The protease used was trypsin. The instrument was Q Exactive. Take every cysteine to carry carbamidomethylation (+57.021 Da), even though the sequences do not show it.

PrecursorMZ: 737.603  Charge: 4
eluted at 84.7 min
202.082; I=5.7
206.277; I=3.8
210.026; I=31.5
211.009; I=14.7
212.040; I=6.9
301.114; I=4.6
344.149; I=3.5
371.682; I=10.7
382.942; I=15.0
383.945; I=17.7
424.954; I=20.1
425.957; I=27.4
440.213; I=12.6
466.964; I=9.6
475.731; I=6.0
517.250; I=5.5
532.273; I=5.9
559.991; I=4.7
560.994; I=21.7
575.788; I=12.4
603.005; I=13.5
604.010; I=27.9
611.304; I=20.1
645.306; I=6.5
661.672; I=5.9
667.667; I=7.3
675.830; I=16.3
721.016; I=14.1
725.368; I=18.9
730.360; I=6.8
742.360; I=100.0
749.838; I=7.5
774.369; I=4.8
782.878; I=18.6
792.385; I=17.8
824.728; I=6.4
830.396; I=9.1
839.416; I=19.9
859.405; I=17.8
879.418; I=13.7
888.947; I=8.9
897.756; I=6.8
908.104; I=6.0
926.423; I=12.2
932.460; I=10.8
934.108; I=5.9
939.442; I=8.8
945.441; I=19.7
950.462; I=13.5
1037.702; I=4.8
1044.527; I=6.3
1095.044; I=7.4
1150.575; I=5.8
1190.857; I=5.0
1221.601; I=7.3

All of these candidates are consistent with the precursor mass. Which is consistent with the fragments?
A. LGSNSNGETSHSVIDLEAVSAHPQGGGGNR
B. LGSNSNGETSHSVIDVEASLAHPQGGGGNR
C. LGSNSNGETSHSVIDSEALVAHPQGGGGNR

Best fit: B
The b and y ions that match come to 23 for A, 29 for B and 23 for C.

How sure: secure
Ions assigned: y8 742.360, y13^2 611.304, y17^2 839.416, y29^3 945.441, y15^2 725.368, y16^2 782.878, y26^3 859.405, y24^3 792.385, y14^2 675.830, y9 879.418, y10 950.462, y9^2 440.213, y12^2 575.788, y28^3 926.423, y19^2 932.460, y8^2 371.682, y25^3 830.396, y18^2 888.947, b15^2 749.838, y22^2 1095.044, y13 1221.601, y20^3 667.667, y22^3 730.360, y7 645.306, y21^2 1044.527, y10^2 475.731, y11^2 532.273, y12 1150.575, internal SN 202.082, y6 517.250, y16-17^2 774.369, internal NGE 301.114